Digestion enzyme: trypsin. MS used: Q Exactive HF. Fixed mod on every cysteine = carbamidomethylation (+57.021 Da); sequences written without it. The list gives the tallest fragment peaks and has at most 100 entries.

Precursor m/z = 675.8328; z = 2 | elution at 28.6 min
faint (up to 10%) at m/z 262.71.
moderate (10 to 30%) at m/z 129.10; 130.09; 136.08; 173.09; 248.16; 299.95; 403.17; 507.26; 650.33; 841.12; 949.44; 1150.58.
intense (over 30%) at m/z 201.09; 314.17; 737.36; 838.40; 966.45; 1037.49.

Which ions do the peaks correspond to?
248.16: y2; 650.33: y5; 737.36: y6; 838.40: y7; 966.45: y8; 1037.49: y9; 1150.58: y10; 201.09: b2; 314.17: b3; 129.10: y1-H2O; 130.09: y1-NH3; 949.44: y8-NH3; 173.09: a2; 403.17: int(CLE)

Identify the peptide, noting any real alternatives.
AELAQTSCLETK, probability 0.99

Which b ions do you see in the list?
b2 and b3.

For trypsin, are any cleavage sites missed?
None present.